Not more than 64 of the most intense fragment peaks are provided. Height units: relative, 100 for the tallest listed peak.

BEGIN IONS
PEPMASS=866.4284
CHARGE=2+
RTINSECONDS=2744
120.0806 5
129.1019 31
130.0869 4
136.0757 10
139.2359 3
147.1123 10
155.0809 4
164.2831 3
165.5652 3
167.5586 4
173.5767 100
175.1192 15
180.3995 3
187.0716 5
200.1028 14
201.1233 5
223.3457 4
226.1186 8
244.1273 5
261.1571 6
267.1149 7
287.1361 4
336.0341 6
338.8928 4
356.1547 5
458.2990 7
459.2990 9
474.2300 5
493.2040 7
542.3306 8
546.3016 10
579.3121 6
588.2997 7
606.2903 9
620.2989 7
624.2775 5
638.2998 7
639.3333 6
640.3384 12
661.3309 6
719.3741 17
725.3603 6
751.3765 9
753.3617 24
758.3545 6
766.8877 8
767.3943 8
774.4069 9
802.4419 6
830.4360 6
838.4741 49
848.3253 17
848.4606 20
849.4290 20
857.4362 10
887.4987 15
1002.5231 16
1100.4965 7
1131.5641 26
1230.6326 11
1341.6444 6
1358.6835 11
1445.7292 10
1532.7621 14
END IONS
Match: AQSSGAVEDILDRENK
Match probability: 0.99
Formula: C70H118N22O29 | Calculated monoisotopic mass: 1730.8435 Da | Error: -0.7 ppm | Intensity explained: 34% | Bond coverage: 12 of 15 | Neutral mass: 1730.842 Da | Residues whose order the peaks leave open: A1-Q2, G5-A6, R13-E14
Identified fragments: 129.1019 y1-H2O, 130.0869 y1-NH3, 147.1123 y1, 200.1028 b2, 244.1273 y2-NH3, 261.1571 y2, 287.1361 b3, 356.1547 b4-H2O, 546.3016 y4, 661.3309 y5, 766.8877 y14^2+, 767.3943 y14^2+ iso1, 774.4069 y6, 857.4362 precursor-H2O^2+, 887.4987 y7, 1002.5231 y8, 1131.5641 y9, 1230.6326 y10, 1341.6444 y12-NH3, 1358.6835 y12, 1445.7292 y13, 1532.7621 y14

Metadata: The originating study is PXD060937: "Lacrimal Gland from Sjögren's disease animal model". Sample organism: Mus musculus. Sample details: material: lacrimal gland; strain: BALB/c; health: healthy control; time: 38 weeks of age; extract: urea lysate, S-Trap tryptic digest. Enzyme used for proteolysis: trypsin. Fragment spectra were generated by HCD and measured on Orbitrap Fusion ETD.